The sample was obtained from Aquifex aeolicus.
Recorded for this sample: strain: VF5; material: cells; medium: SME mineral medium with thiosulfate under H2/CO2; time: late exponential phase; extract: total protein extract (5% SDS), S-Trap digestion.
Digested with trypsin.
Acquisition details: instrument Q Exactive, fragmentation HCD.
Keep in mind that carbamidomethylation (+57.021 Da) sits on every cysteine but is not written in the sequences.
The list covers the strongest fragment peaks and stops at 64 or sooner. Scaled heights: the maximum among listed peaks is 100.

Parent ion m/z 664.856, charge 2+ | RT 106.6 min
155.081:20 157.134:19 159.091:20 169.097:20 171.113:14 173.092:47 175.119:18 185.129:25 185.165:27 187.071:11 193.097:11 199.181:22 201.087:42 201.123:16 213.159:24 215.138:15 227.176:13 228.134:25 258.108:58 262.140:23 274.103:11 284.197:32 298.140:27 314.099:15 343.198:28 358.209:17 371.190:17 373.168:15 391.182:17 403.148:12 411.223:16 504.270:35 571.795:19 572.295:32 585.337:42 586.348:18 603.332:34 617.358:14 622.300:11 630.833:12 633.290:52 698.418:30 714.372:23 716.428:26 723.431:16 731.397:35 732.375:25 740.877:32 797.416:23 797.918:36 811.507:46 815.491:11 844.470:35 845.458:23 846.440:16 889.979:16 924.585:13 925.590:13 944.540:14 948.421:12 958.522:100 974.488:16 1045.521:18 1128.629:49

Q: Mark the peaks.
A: 262.140 -> y(2) | 391.182 -> y(3) | 504.270 -> y(4) | 603.332 -> y(5) | 731.397 -> y(6) | 844.470 -> y(7) | 958.522 -> y(8) | 1128.629 -> y(10) | 201.087 -> b(2) | 258.108 -> b(3) | 371.190 -> b(4) | 373.168 -> y(3)-H2O | 714.372 -> y(6)-NH3 | 173.092 -> a(2) | 343.198 -> a(4)

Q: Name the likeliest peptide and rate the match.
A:
* AEGINLQVLEDK	99%

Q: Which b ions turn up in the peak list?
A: b2, b3 and b4.

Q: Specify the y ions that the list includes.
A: y2, y3, y4, y5, y6, y7, y8 and y10.

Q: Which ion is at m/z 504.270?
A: m/z 504.270 represents y(4), namely the last 4 residues (LEDK), charge 1+.